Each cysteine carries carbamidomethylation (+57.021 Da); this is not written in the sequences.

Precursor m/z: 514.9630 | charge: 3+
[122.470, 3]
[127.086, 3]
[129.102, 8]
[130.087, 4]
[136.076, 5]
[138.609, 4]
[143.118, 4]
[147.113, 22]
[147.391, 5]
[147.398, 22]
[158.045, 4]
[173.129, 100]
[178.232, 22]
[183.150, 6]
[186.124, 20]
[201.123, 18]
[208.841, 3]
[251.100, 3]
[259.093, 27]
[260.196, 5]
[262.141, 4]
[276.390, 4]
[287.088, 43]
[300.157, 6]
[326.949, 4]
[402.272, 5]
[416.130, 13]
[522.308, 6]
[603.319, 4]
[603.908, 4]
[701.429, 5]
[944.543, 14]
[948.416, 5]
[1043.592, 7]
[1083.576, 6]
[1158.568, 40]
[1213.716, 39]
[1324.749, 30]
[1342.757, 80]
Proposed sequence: SLEGLVDKDAIAALK
Confidence: 0.99
Close rivals: none in contention
Modifications: none | Elemental formula: C68H119N17O23 | Explained intensity: 56% | Bond coverage: 7 of 14 | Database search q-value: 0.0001 | Protein's organism: Trichoplusia ni | Residues the ladder does not order: S1-L2, G4-L5, D7-I11
Peak identities:
173.129 a2
1342.757 y13
1213.716 y12
1324.749 y13-H2O
147.113 y1
201.123 b2
944.543 y9
129.102 y1-H2O
522.308 y10++
300.157 internal LEG
260.196 y2
402.272 y4
130.087 y1-NH3

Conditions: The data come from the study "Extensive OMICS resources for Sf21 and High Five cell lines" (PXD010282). Species listed for the study: Spodoptera frugiperda and Trichoplusia ni. Sample conditions: strain: High Five; material: cells; extract: tryptic peptides, high pH reversed-phase prefractionated; method: MaxQuant Andromeda peak list, HCD FTMS. Cleaved with trypsin. The peak lists were processed by MaxQuant, which moves fragments of known charge to their 1+ m/z.